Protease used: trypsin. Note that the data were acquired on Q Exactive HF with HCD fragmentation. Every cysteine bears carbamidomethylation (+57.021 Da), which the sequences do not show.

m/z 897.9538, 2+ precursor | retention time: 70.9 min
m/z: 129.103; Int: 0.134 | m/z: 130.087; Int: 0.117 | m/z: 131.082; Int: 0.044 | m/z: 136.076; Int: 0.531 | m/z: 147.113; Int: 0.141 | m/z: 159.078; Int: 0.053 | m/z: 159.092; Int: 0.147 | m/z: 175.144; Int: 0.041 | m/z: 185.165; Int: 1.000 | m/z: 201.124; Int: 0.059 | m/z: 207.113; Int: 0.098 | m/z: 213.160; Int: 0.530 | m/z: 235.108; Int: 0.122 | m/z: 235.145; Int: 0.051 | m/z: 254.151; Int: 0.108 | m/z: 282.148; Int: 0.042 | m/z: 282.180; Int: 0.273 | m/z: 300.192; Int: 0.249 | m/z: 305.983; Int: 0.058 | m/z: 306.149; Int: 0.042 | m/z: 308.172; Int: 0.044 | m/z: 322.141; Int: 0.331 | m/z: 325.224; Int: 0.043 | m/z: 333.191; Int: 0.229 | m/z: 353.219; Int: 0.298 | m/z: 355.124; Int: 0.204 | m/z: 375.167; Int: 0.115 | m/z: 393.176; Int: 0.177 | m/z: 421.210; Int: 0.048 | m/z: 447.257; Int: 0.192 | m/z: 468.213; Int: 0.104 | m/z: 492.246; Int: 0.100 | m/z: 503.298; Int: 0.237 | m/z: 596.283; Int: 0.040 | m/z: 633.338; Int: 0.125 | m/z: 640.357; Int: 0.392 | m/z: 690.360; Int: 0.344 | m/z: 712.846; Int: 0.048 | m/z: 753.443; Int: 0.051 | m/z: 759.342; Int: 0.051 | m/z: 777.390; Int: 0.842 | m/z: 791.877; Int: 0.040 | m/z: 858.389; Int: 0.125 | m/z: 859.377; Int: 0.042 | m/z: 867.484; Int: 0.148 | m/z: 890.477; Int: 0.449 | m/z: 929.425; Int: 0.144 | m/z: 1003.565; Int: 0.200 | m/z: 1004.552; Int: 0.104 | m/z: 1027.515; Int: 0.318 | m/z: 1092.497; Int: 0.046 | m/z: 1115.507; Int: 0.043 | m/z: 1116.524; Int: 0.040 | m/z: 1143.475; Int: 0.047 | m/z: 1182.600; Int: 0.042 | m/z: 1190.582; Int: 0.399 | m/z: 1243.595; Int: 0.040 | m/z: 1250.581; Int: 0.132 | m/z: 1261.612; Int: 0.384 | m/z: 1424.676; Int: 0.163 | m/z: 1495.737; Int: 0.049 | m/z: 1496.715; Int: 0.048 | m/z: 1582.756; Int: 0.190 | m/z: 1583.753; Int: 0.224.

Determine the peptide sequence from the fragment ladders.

Taking the precursor at m/z 897.9538 with its charge of 2+, we get a neutral mass of 1793.893 Da.

Beginning at water plus a proton (19.018), read the y ions from the C-terminus:
y1 147.113: +128.095 = K
y2 333.191: +186.078 = W
y4 503.298: +170.107 = maybe A + V, or G + L/I; order not shown
y5 640.357: +137.059 = H
y6 753.443: +113.086 = L/I
y7 867.484: +114.041 = N
y8 1027.515: +160.031 = C(+57.02)
y9 1190.582: +163.067 = Y
y10 1261.612: +71.030 = A
y11 1424.676: +163.064 = Y
y13 1582.756: +158.080 = maybe A + S, or G + T; order not shown
Spacing between the final y ion and MH+: 212.14 = maybe L/I + V; order not shown

b ladder (N-terminus first), start = proton (1.007):
b2 213.160: +212.153 = maybe L/I + V; order not shown
b3 300.192: +87.032 = S

b 300.192 plus y 1424.676 differs from the neutral mass plus two protons by 71.04 = A

Putting the steps together: {212.153}SAYAYCNLH{170.107}WK. This is not a full sequence. L stands for leucine or isoleucine, which have the same mass.

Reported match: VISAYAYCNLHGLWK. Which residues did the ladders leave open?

VI weighs 212.152, for the gap of 212.153.
GL weighs 170.106, for the gap of 170.107.
Its calculated mass is 1793.892 Da, and the precursor gives 1793.893.

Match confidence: very high
Labelled peaks:
147.113  y1
333.191  y2
503.298  y4
640.357  y5
753.443  y6
867.484  y7
1027.515  y8
1190.582  y9
1261.612  y10
1424.676  y11
712.846  y11(2+)
1495.737  y12
1582.756  y13
791.877  y13(2+)
213.160  b2
300.192  b3
129.103  y1-H2O
130.087  y1-NH3
282.180  b3-H2O
353.219  b4-H2O
185.165  a2
131.082  internal SA-CO
159.078  internal SA
201.124  internal IS
207.113  internal AY-CO
235.108  internal AY
308.172  internal LHG
322.141  internal SAY
393.176  internal SAYA
136.076  immonium Y
159.092  immonium W
1583.753  y13 13C